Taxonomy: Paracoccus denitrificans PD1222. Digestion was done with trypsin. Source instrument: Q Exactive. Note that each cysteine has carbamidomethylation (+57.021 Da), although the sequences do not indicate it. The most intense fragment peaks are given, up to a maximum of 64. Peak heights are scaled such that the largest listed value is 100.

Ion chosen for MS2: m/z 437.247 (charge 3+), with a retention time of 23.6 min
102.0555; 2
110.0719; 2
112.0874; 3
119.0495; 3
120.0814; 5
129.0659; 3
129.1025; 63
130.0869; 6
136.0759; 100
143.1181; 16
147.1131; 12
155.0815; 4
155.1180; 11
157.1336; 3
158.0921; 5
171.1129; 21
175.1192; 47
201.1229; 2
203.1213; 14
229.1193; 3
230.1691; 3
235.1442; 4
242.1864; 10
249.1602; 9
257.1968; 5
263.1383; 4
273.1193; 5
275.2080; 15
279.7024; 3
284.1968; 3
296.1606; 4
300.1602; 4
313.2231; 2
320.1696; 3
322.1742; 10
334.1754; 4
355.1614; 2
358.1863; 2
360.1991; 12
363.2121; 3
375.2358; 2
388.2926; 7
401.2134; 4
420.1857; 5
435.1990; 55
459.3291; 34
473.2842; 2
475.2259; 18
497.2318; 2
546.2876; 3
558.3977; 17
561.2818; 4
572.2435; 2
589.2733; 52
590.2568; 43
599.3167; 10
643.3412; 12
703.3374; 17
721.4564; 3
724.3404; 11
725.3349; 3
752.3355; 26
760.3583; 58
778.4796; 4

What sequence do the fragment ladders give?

The precursor ion (m/z 437.247, charge 3+) has a neutral mass of 1308.719 Da.

y ions read from the C-terminal end; the starting point is water plus a proton (19.018):
y1 147.1131: +128.0953 = K
y2 275.2080: +128.0949 = K
y3 388.2926: +113.0846 = L/I
y4 459.3291: +71.0365 = A
y5 558.3977: +99.0686 = V
y6 721.4564: +163.0587 = Y
y7 778.4796: +57.0232 = G
Spacing between the final y ion and MH+: 531.25 = residues left unassigned

b ladder (N-terminus first), start = proton (1.007):
b2 320.1696: +319.1623 = maybe R + Y; order not shown
b3 435.1990: +115.0294 = D
b5 589.2733: +154.0743 = maybe G + P; order not shown
b6 752.3355: +163.0622 = Y

The complement of y 778.4796 lies 97.06 from b 435.1990: P

These steps get as far as (319.1623 Da)DPGYVALKK, leaving the gaps open. Mass does not tell L from I, so L stands for either.

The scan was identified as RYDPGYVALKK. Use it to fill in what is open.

RY accounts for the 319.1623 gap (calc. 319.164).
Total: 1308.719 Da calculated, 1308.719 Da from the precursor.

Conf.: secure, 99%
Assignments: 147.1131: y1 +K, 275.2080: y2 +K, 388.2926: y3 +L, 459.3291: y4 +A, 230.1691: y4^2, 558.3977: y5 +V, 279.7024: y5^2, 721.4564: y6 +Y, 778.4796: y7 +G, 320.1696: b2 +RY, 435.1990: b3 +D, 589.2733: b5 +PG, 752.3355: b6 +Y, 129.1025: y1-H2O, 130.0869: y1-NH3, 257.1968: y2-H2O, 572.2435: b5-NH3, 561.2818: a5, 724.3404: a6, 155.0815: internal PG, 235.1442: internal YV-CO, 242.1864: internal LK, 263.1383: internal YV, 313.2231: internal ALK, 334.1754: internal YVA, 112.0874: immonium R-NH3, 136.0759: immonium Y
Probable co-eluting peptide: LGLDDNAR (2+), giving 171.1129: b2, 175.1192: y1, 284.1968: b3, 360.1991: y3, 475.2259: y4, 590.2568: y5, 703.3374: y6, 760.3583: y7